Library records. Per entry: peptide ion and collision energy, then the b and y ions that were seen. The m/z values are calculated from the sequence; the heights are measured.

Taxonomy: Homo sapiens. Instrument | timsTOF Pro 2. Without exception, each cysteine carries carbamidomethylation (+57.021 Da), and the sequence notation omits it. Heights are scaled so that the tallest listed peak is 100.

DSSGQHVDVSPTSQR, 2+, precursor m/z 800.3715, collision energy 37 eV
<pre>
390.2096[76] <y3>
475.1783[91] <b5>
588.3100[100] <y5>
612.2372[80] <b6>
675.3420[31] <y6>
711.3057[69] <b7>
774.4105[54] <y7>
826.3326[69] <b8>
889.4374[73] <y8>
925.4010[38] <b9>
988.5058[87] <y9>
1012.4330[58] <b10>
1125.5647[27] <y10>
1210.5334[6] <b12>
</pre>

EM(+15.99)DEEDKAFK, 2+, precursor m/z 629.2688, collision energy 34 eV
<pre>
277.0853[68] <b2>
365.2183[73] <y3>
493.3133[77] <y4>
608.3402[78] <y5>
650.1974[89] <b5>
964.3564[98] <b8>
981.4524[78] <y8>
1111.4248[44] <b9>
1128.4878[100] <y9>
</pre>

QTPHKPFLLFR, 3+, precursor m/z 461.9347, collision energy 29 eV
<pre>
322.1874[38] <y2>
345.1901[24] <b6++>
435.2714[55] <y3>
529.3189[100] <y8++>
548.3555[38] <y4>
577.8453[38] <y9++>
592.3202[25] <b5>
628.3691[23] <y10++>
695.4239[25] <y5>
792.4767[60] <y6>
920.5717[28] <y7>
1057.6305[14] <y8>
</pre>

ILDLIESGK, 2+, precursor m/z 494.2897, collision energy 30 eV
<pre>
420.2089[72] <y4>
533.2930[90] <y5>
646.3770[36] <y6>
761.4039[100] <y7>
874.4880[41] <y8>
</pre>

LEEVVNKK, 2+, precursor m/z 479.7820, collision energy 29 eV
<pre>
372.1765[90] <b3>
389.2507[71] <y3>
488.3191[43] <y4>
587.3875[64] <y5>
716.4301[100] <y6>
845.4727[86] <y7>
</pre>